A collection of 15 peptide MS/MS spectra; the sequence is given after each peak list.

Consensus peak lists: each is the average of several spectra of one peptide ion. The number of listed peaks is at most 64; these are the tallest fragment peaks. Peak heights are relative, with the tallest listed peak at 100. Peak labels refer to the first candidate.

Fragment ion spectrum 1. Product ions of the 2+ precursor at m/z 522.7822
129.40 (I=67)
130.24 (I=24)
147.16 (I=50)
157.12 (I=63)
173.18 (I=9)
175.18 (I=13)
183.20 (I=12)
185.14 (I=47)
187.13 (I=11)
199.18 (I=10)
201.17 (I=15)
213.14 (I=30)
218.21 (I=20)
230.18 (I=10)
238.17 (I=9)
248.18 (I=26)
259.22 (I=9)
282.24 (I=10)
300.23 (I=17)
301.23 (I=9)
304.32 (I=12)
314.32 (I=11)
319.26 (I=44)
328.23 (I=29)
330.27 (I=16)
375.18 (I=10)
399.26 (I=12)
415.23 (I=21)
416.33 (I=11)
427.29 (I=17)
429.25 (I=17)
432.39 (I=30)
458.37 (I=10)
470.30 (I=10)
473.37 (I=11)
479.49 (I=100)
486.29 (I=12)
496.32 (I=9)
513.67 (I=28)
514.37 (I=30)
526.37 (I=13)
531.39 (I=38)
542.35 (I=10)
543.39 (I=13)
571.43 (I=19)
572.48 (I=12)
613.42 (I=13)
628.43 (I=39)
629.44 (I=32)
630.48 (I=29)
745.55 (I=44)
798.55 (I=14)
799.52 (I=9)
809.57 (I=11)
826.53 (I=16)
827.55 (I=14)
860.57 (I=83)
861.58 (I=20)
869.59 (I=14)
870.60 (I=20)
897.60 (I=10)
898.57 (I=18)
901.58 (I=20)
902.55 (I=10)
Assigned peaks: 479.49 y9^2, 860.57 y8, 157.12 a2, 147.16 y1, 185.14 b2, 319.26 y3, 745.55 y7, 531.39 y5, 432.39 y4, 630.48 y6, 248.18 y2, 415.23 b4, 861.58 y8+i, 898.57 b9, 300.23 b3, 613.42 b6 or y6-NH3, 486.29 a5, 282.24 b3-H2O, 230.18 y2-H2O, 496.32 b5-H2O
Proposed peptide: SPDDVVIATK [0.99]
Molecular formula: C45H77N11O17; Calculated monoisotopic mass: 1043.5499 Da

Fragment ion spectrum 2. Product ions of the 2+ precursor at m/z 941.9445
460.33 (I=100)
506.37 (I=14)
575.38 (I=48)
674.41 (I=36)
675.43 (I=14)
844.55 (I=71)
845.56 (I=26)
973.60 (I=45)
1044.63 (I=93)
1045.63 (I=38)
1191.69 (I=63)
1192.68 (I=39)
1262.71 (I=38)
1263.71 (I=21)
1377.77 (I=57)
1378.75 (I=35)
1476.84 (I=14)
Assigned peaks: 460.33 y4, 1044.63 y10, 844.55 y8, 1191.69 y11, 1377.77 y13, 575.38 y5, 973.60 y9, 1192.68 y11+i, 1045.63 y10+i, 1262.71 y12, 674.41 y6, 1378.75 y13+i, 845.56 y8+i, 1263.71 y12+i, 506.37 b5, 675.43 y6+i, 1476.84 y14
Proposed peptide: SFGDVDAFAEGLVN(+0.98)GLDR [0.99]
Molecular formula: C82H123N21O30; Calculated monoisotopic mass: 1881.8745 Da

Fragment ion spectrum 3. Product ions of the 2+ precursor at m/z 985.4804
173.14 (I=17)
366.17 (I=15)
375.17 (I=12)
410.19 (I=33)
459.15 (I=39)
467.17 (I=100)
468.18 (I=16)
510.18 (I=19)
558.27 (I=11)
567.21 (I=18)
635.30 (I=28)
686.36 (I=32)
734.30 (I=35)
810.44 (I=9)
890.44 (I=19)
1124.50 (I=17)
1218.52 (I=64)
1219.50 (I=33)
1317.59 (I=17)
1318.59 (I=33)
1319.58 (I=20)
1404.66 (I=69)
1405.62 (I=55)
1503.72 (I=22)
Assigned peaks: 467.17 b4, 1404.66 y13, 1218.52 y11, 1405.62 y13+i, 734.30 b7-H2O, 1219.50 y11+i, 686.36 y6, 635.30 b6-H2O, 1503.72 y14, 1317.59 y12, 173.14 a2, 1124.50 b11, 468.18 b4+i, 375.17 y3
Proposed peptide: SIEHVSVGEADC(+57.02)PTLEVK [0.90]
Molecular formula: C83H136N22O31S; Calculated monoisotopic mass: 1968.9463 Da

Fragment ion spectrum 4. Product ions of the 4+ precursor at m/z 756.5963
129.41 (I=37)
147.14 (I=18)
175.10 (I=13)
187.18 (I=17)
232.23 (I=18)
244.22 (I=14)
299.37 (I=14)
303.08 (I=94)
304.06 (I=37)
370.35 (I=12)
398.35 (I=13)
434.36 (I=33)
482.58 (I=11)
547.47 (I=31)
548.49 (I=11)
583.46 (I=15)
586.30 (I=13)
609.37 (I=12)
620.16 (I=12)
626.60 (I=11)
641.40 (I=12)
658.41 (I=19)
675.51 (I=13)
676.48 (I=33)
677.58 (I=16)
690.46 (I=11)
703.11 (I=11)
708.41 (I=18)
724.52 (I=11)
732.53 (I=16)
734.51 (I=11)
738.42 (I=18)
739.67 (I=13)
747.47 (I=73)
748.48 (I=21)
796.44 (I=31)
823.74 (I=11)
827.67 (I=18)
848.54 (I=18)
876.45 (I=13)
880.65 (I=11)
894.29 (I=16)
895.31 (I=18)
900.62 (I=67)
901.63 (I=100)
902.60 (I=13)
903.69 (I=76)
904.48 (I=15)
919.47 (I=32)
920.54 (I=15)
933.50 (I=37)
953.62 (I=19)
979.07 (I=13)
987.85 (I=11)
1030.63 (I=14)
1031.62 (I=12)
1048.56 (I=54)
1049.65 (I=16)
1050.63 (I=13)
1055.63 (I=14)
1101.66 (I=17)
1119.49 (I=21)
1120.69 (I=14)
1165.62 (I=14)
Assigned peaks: 303.08 a3, 903.69 b17^2, 747.47 y7, 1048.56 y10, 933.50 y9, 676.48 y6 or b6, 434.36 y4, 919.47 b9, 547.47 y5, 748.48 y7+i, 1119.49 y11, 658.41 b6-H2O or y6-H2O, 848.54 b8, 147.14 y1, 1101.66 y11-H2O, 1049.65 y10+i, 920.54 b9+i, 583.46 b11^2, 1030.63 y10-H2O, 876.45 y8, 1031.62 y10-H2O+i, 987.85 y19^2, 548.49 y5+i, 880.65 y17^2, 690.46 b13^2
Proposed peptide: TKTETDGDAMDVDKPSNVADGEAELGTEK [0.99]
Molecular formula: C122H199N33O54S; Calculated monoisotopic mass: 3022.3561 Da

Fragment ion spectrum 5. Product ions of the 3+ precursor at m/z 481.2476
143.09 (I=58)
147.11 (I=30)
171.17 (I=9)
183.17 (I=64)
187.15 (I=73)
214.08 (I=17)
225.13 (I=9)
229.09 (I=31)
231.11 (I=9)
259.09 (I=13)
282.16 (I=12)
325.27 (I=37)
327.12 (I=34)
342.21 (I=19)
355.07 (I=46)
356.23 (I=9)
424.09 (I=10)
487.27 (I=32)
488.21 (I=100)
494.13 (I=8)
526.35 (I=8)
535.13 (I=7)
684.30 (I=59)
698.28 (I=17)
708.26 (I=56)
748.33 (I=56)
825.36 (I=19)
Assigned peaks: 488.21 y4, 147.11 y1, 825.36 b8, 698.28 y6-H2O or a7, 171.17 b2-H2O
Proposed peptide: STHLGTEVEVNQK [0.90]
Molecular formula: C60H100N18O23; Calculated monoisotopic mass: 1440.7209 Da

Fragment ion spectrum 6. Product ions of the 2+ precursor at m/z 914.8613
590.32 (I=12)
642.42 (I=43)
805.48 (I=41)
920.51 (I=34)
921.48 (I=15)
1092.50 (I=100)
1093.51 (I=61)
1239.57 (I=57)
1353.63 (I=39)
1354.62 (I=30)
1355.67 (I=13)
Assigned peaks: 1092.50 y9, 1093.51 y9+i, 1239.57 y10, 642.42 y5, 805.48 y6, 1353.63 y11, 920.51 y7, 1354.62 y11+i, 921.48 y7+i, 590.32 b5
Proposed peptide: SC(+57.02)DLNFGDDYC(+57.02)FSTK [0.90]
Molecular formula: C77H109N19O29S2; Calculated monoisotopic mass: 1827.7080 Da

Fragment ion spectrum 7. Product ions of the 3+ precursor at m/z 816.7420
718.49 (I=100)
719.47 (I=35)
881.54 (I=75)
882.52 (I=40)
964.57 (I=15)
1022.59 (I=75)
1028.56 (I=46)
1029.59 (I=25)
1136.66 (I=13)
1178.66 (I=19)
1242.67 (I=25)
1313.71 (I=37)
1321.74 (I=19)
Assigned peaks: 718.49 b6, 1022.59 y9, 881.54 b7, 1028.56 b8, 882.52 b7+i, 1313.71 b11, 719.47 b6+i, 1029.59 b8+i, 1242.67 b10, 1321.74 y12
Proposed peptide: RGYEVLYM(+15.99)VDAIDEYAVGQLK [0.90]
Molecular formula: C110H170N26O35S; Calculated monoisotopic mass: 2447.2043 Da

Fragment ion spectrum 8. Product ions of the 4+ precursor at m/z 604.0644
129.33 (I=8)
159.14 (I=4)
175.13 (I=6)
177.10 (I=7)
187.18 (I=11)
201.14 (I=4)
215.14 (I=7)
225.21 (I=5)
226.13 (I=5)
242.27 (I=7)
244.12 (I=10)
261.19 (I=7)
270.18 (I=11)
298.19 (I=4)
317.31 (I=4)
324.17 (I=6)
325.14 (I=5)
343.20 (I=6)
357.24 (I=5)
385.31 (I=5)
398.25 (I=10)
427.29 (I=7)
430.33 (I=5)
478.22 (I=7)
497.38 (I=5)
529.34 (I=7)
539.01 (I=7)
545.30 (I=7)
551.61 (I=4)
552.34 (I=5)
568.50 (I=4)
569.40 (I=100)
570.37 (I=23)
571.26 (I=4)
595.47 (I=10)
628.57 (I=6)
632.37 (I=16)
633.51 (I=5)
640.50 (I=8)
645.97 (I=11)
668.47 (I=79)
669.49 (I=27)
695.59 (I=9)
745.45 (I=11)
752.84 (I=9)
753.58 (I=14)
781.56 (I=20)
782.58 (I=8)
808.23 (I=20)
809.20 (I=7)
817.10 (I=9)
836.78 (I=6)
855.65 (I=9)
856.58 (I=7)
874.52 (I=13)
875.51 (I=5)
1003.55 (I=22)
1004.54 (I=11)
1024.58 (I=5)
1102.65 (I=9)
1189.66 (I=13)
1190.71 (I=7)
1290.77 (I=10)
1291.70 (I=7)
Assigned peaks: 569.40 b5, 668.47 b6, 669.49 b6+i, 570.37 b5+i, 1003.55 y8, 781.56 b7, 632.37 y5, 874.52 y7, 1189.66 y10, 1004.54 y8+i, 745.45 y6, 270.18 b2, 645.97 y11^2, 398.25 y3, 1290.77 y11, 595.47 y10^2, 244.12 y2-NH3, 817.10 y14^2, 1102.65 y9, 695.59 y12^2, 752.84 y13^2, 640.50 a6, 782.58 b7+i, 1190.71 y10+i, 545.30 y4, 1291.70 y11+i, 242.27 a2, 261.19 y2, 633.51 y5+i, 1024.58 b9, 875.51 y7+i
Proposed peptide: RIPSDVLQDVTSVEELSFHNK [0.99]
Molecular formula: C105H169N29O36; Calculated monoisotopic mass: 2412.2285 Da

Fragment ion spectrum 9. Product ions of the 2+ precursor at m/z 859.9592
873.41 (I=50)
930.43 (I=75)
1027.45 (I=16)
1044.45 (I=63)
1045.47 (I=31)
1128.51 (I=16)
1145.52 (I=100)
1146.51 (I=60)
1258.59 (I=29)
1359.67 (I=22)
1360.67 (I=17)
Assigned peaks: 1145.52 y10, 930.43 y8, 1044.45 y9, 1146.51 y10+i, 873.41 y7, 1045.47 y9+i, 1258.59 y11, 1359.67 y12, 1360.67 y12+i, 1128.51 y10-NH3, 1027.45 y9-NH3
Proposed peptide: VIFTLTNGPEEPFVR [0.90]
Molecular formula: C80H123N19O23; Calculated monoisotopic mass: 1717.9039 Da

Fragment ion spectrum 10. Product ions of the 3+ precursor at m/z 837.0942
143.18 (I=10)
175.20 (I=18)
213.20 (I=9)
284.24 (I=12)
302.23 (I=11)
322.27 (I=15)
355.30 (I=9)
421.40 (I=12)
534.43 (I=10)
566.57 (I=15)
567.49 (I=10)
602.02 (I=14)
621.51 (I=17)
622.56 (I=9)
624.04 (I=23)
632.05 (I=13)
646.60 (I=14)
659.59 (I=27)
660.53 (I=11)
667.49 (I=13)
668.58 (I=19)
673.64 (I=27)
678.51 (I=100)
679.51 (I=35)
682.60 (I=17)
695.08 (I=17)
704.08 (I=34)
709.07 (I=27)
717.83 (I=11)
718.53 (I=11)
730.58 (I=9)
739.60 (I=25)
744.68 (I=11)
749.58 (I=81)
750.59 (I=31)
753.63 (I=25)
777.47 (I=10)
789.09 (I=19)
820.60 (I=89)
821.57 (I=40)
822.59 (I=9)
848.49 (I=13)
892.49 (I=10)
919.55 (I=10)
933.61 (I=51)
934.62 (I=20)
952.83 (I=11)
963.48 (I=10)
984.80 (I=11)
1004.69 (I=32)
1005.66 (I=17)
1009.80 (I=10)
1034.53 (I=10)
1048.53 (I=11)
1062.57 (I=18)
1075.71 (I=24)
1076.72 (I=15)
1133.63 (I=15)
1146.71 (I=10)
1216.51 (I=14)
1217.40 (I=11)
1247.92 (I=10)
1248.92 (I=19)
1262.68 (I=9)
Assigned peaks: 678.51 y6, 820.60 y8, 749.58 y7, 933.61 y9, 821.57 y8+i, 679.51 y6+i, 1004.69 y10, 750.59 y7+i, 709.07 b15-H2O^2, 673.64 b14-H2O^2, 753.63 b16^2, 1075.71 y11, 934.62 y9+i, 789.09 b17^2, 1062.57 b11, 175.20 y1, 682.60 b14^2, 1005.66 y10+i, 621.51 y5, 1133.63 b12, 322.27 y2, 1076.72 y11+i, 632.05 b13^2, 421.40 y3, 284.24 a3, 717.83 b15^2, 777.47 b8, 1034.53 a11, 1146.71 y12, 534.43 y4, 892.49 b9, 1247.92 y13, 1262.68 b13, 622.56 y5+i
Proposed peptide: VDPSHPGSDVAAETAAALAAGSIVFR [0.99]
Molecular formula: C109H173N31O37; Calculated monoisotopic mass: 2508.2609 Da

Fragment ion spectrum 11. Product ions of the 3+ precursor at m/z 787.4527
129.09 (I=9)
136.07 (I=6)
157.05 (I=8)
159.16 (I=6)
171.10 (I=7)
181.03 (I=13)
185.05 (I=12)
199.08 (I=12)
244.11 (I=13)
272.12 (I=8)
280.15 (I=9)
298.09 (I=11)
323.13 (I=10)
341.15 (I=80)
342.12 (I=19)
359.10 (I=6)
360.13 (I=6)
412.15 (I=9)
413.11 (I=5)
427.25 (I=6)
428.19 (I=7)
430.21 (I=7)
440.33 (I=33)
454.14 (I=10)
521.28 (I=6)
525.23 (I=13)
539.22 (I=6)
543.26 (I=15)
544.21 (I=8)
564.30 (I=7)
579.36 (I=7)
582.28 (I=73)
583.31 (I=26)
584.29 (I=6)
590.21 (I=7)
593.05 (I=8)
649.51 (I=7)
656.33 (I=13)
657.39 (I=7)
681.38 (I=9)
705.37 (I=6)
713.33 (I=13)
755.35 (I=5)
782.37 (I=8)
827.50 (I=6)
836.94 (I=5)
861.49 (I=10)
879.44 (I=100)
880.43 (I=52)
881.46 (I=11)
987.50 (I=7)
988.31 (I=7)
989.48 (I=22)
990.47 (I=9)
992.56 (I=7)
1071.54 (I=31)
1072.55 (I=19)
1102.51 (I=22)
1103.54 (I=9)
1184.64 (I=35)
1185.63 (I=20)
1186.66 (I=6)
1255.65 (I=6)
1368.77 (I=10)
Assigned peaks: 879.44 y9, 341.15 y3, 582.28 y6, 880.43 y9+i, 1184.64 b12, 440.33 y9^2, 1071.54 b11, 583.31 y6+i, 1185.63 b12+i, 1072.55 b11+i, 543.26 b6, 244.11 y2, 525.23 b6-H2O, 656.33 b7, 323.13 y3-H2O, 1368.77 b14, 861.49 y9-H2O, 129.09 y1-H2O, 412.15 b5-H2O, 681.38 y7, 782.37 y8, 272.12 b3, 593.05 b12^2, 992.56 y10, 171.10 y3^2, 564.30 y6-H2O, 430.21 b5, 649.51 b13^2, 428.19 y4, 159.16 b2, 359.10 b4
Proposed peptide: SALSALIKDDGILAIPTVPGSPPK [0.99]
Molecular formula: C107H182N26O33; Calculated monoisotopic mass: 2359.3363 Da

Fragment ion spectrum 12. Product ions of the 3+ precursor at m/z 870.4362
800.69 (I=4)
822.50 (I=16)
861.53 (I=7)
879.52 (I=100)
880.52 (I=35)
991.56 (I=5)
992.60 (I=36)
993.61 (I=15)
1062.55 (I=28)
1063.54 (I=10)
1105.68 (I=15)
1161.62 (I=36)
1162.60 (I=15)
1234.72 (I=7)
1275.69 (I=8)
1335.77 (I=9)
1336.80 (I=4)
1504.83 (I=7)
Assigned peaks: 879.52 y7, 1161.62 b11, 992.60 y8, 880.52 y7+i, 1062.55 b10, 822.50 y6, 1162.60 b11+i, 993.61 y8+i, 1105.68 y9, 1063.54 b10+i, 1335.77 y11, 1234.72 y10, 1504.83 b14, 861.53 y7-H2O, 991.56 b9, 1336.80 y11+i, 800.69 b15-H2O^2
Proposed peptide: TTTVDRDDSAVLTELLGEEFLER [0.90]
Molecular formula: C111H181N29O43; Calculated monoisotopic mass: 2608.2868 Da

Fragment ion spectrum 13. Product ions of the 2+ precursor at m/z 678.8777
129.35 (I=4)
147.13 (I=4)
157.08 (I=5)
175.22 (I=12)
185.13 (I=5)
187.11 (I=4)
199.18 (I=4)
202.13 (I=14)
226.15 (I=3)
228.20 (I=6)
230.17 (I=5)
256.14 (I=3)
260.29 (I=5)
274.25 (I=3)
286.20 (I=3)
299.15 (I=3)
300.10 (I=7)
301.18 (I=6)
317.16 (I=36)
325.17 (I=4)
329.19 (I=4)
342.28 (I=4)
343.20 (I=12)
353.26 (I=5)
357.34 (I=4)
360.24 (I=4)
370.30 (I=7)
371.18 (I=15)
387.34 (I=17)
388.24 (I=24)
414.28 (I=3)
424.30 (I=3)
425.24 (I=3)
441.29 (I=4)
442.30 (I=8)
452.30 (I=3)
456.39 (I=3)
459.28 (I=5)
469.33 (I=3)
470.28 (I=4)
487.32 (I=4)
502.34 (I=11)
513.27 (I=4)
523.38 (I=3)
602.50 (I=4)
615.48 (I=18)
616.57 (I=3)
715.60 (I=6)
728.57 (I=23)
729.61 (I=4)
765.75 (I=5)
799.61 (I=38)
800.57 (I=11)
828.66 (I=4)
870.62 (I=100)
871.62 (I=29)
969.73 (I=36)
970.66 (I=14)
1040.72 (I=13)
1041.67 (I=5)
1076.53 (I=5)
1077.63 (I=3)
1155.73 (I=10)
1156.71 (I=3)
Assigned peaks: 870.62 y8, 799.61 y7, 317.16 b3, 969.73 y9, 871.62 y8+i, 388.24 b4, 728.57 y6, 615.48 y5, 387.34 y3, 371.18 b4-NH3, 202.13 b2, 1040.72 y10, 175.22 y1, 502.34 y4, 800.57 y7+i, 1155.73 y11, 300.10 b3-NH3, 1041.67 y10+i, 459.28 a5, 185.13 b2-NH3, 360.24 a4, 729.61 y6+i, 487.32 b5, 470.28 b5-NH3, 274.25 y2, 299.15 b3-H2O, 1156.71 y11+i, 469.33 b5-H2O, 616.57 y5+i
Proposed peptide: SNDAVAALLDLVR [0.99]
Molecular formula: C58H101N17O20; Calculated monoisotopic mass: 1355.7409 Da

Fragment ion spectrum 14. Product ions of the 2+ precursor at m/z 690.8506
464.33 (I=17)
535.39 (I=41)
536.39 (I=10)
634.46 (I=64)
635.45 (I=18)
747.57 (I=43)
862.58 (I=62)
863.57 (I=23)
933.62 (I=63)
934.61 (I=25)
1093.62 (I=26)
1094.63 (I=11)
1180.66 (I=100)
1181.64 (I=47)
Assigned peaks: 1180.66 y11, 634.46 y6, 933.62 y9, 862.58 y8, 1181.64 y11+i, 747.57 y7, 535.39 y5, 1093.62 y10, 934.61 y9+i, 863.57 y8+i, 635.45 y6+i, 464.33 y4, 1094.63 y10+i, 536.39 y5+i
Proposed peptide: TVSC(+57.02)ADIVAFAAR [0.99]
Molecular formula: C59H97N17O19S; Calculated monoisotopic mass: 1379.6867 Da

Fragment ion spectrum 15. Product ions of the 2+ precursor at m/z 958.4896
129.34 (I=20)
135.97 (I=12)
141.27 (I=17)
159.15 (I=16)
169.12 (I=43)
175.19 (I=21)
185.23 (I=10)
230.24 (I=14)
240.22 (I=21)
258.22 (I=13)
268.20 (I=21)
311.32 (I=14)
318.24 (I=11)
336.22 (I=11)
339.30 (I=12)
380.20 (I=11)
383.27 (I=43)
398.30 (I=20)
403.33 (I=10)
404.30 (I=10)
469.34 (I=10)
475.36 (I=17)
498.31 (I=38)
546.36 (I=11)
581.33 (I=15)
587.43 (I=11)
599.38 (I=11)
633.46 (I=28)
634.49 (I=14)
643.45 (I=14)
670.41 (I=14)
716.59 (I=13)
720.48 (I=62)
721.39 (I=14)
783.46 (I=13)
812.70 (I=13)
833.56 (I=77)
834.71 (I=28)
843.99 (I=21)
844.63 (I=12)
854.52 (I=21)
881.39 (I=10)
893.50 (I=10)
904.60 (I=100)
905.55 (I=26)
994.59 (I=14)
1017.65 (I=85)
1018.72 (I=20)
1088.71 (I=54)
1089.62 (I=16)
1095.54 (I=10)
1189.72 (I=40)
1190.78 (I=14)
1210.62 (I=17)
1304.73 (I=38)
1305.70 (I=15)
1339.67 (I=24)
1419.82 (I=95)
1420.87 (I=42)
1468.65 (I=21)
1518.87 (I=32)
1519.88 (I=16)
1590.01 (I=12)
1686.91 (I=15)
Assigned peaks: 904.60 y10, 1419.82 y15, 1017.65 y11, 833.56 y9, 720.48 y8, 1088.71 y12, 1420.87 y15+i, 1189.72 y13, 1304.73 y14, 1518.87 y16, 633.46 y7, 834.71 y9+i, 905.55 y10+i, 843.99 y18^2, 175.19 y1, 1018.72 y11+i, 398.30 b5, 141.27 b2-H2O, 475.36 y5, 1089.62 y12+i, 159.15 b2, 1519.88 y16+i, 1305.70 y14+i, 1686.91 y18, 721.39 y8+i, 994.59 b11-H2O, 1190.78 y13+i, 230.24 b3, 634.49 y7+i, 1590.01 y17, 546.36 y6, 380.20 b5-H2O, 404.30 y4, 469.34 a6
Proposed peptide: SAAPAVDDTALALSSAASAAR [0.99]
Molecular formula: C79H134N24O31; Calculated monoisotopic mass: 1914.9647 Da

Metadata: The biological source of the sample is Zea mays. The fragmentation method was HCD. The fragment scans are low resolution (about ±0.5 m/z).